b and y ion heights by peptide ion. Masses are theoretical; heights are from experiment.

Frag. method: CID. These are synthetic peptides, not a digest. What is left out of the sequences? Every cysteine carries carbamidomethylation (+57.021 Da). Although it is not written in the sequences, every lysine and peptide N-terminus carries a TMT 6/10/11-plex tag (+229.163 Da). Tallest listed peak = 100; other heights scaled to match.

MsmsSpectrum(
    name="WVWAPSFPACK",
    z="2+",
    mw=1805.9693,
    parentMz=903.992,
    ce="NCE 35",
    peakList={
    376.28: (3.0, "y1+"),
    416.25: (20.0, "b1+"),
    515.32: (29.0, "b2+"),
    536.31: (6.0, "y2+"),
    607.34: (1.0, "y3+"),
    701.40: (40.0, "b3+"),
    704.40: (38.0, "y4+"),
    772.43: (63.0, "b4+"),
    851.46: (8.0, "y5+"),
    938.50: (6.0, "y6+"),
    956.52: (3.0, "b6+"),
    1035.55: (100.0, "y7+"),
    1103.59: (8.0, "b7+"),
    1106.59: (30.0, "y8+"),
    1271.68: (1.0, "b9+"),
    1292.67: (27.0, "y9+"),
    1391.73: (12.0, "y10+"),
    1431.71: (1.0, "b10+")
}
)

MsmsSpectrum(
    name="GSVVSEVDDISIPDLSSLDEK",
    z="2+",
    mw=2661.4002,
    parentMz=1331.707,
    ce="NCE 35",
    peakList={
    473.29: (5.0, "b3+"),
    505.32: (13.0, "y2+"),
    572.36: (7.0, "b4+"),
    620.35: (3.0, "y3+"),
    659.39: (3.0, "b5+"),
    733.43: (1.0, "y4+"),
    788.44: (10.0, "b6+"),
    820.46: (4.0, "y5+"),
    887.50: (8.0, "b7+"),
    888.46: (2.0, "y14++"),
    907.49: (7.0, "y6+"),
    1002.53: (27.0, "b8+"),
    1020.58: (27.0, "y7+"),
    1117.56: (47.0, "b9+"),
    1135.60: (3.0, "y8+"),
    1230.64: (26.0, "b10+"),
    1232.66: (100.0, "y9+"),
    1317.67: (6.0, "b11+"),
    1345.74: (5.0, "y10+"),
    1430.76: (19.0, "b12+"),
    1432.77: (23.0, "y11+"),
    1527.81: (1.0, "b13+"),
    1545.86: (21.0, "y12+"),
    1642.84: (11.0, "b14+"),
    1660.88: (12.0, "y13+"),
    1755.92: (2.0, "b15+"),
    1775.91: (5.0, "y14+"),
    1874.98: (3.0, "y15+")
}
)

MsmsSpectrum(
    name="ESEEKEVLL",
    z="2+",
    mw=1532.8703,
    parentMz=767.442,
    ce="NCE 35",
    peakList={
    359.21: (9.0, "b1+"),
    446.24: (3.0, "b2+"),
    531.30: (10.0, "b5++"),
    575.29: (11.0, "b3+"),
    588.34: (1.0, "y8++"),
    595.82: (72.0, "b6++"),
    645.35: (100.0, "b7++"),
    701.90: (82.0, "b8++"),
    704.33: (14.0, "b4+"),
    830.55: (11.0, "y5+"),
    959.60: (10.0, "y6+"),
    1061.59: (2.0, "b5+"),
    1088.64: (3.0, "y7+"),
    1175.67: (11.0, "y8+"),
    1190.63: (2.0, "b6+"),
    1289.70: (1.0, "b7+")
}
)

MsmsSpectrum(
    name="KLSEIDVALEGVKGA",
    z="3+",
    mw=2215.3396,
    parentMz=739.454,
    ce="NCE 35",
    peakList={
    394.28: (1.1, "b3++"),
    458.80: (10.9, "b4++"),
    504.33: (20.6, "y3+"),
    515.34: (6.5, "b5++"),
    572.85: (57.6, "b6++"),
    587.43: (1.1, "b1+"),
    603.40: (8.7, "y4+"),
    622.39: (46.7, "b7++"),
    657.91: (100.0, "b8++"),
    660.42: (42.4, "y5+"),
    700.51: (4.3, "b2+"),
    714.45: (47.8, "b9++"),
    715.41: (6.5, "y12++"),
    778.97: (67.4, "b10++"),
    789.47: (26.1, "y6+"),
    807.48: (34.8, "b11++"),
    857.01: (16.3, "b12++"),
    902.55: (15.2, "y7+"),
    916.59: (1.1, "b4+"),
    973.59: (13.0, "y8+"),
    1029.67: (6.5, "b5+"),
    1072.66: (8.7, "y9+"),
    1144.70: (2.2, "b6+"),
    1187.68: (2.2, "y10+"),
    1243.77: (2.2, "b7+"),
    1314.80: (2.2, "b8+")
}
)

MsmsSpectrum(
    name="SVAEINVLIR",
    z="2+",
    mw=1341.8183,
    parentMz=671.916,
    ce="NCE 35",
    peakList={
    288.20: (4.0, "y2+"),
    317.20: (33.0, "b1+"),
    401.29: (5.0, "y3+"),
    416.27: (33.0, "b2+"),
    487.31: (27.0, "b3+"),
    500.36: (8.0, "y4+"),
    614.40: (15.0, "y5+"),
    616.35: (100.0, "b4+"),
    727.48: (79.0, "y6+"),
    729.43: (38.0, "b5+"),
    843.48: (69.0, "b6+"),
    856.53: (30.0, "y7+"),
    927.56: (73.0, "y8+"),
    942.55: (68.0, "b7+"),
    1026.63: (46.0, "y9+"),
    1055.63: (67.0, "b8+"),
    1168.71: (37.0, "b9+")
}
)

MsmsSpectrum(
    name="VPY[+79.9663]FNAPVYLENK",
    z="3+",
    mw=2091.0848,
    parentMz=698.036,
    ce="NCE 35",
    peakList={
    329.24: (4.0, "b1+"),
    366.73: (3.0, "y4++"),
    376.28: (33.0, "y1+"),
    448.26: (22.0, "y5++"),
    490.32: (66.0, "y2+"),
    546.32: (63.0, "y7++"),
    581.84: (18.0, "y8++"),
    619.36: (81.0, "y3+"),
    638.86: (5.0, "y9++"),
    669.32: (16.0, "b3+"),
    712.39: (2.0, "y10++"),
    732.45: (32.0, "y4+"),
    816.39: (2.0, "b4+"),
    833.91: (2.0, "y11++"),
    882.43: (4.0, "y12++"),
    895.51: (31.0, "y5+"),
    930.43: (12.0, "b5+"),
    994.58: (3.0, "y6+"),
    1001.47: (100.0, "b6+"),
    1091.63: (6.0, "y7+"),
    1197.59: (30.0, "b8+"),
    1360.65: (5.0, "b9+")
}
)

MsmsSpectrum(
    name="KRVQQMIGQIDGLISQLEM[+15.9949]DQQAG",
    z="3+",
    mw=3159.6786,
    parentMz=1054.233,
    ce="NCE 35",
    peakList={
    372.27: (2.0, "b2++"),
    485.83: (1.0, "b4++"),
    549.86: (3.0, "b5++"),
    587.43: (3.0, "b1+"),
    615.38: (6.0, "b6++"),
    665.26: (2.0, "y6+"),
    671.92: (10.0, "b7++"),
    700.43: (4.0, "b8++"),
    743.53: (1.0, "b2+"),
    764.46: (21.0, "b9++"),
    794.30: (2.0, "y7+"),
    821.01: (17.0, "b10++"),
    842.60: (2.0, "b3+"),
    878.52: (100.0, "b11++"),
    907.38: (12.0, "y8+"),
    963.57: (44.0, "b13++"),
    970.66: (3.0, "b4+"),
    1020.11: (84.0, "b14++"),
    1035.44: (6.0, "y9+"),
    1063.63: (5.0, "b15++"),
    1122.47: (6.0, "y10+"),
    1127.66: (21.0, "b16++"),
    1184.20: (26.0, "b17++"),
    1229.76: (2.0, "b6+"),
    1235.56: (2.0, "y11+"),
    1248.72: (22.0, "b18++"),
    1322.24: (7.0, "b19++"),
    1342.84: (2.0, "b7+"),
    1348.64: (6.0, "y12+"),
    1379.75: (15.0, "b20++"),
    1405.66: (8.0, "y13+"),
    1443.78: (12.0, "b21++"),
    1520.69: (2.0, "y14+"),
    1756.03: (2.0, "b11+")
}
)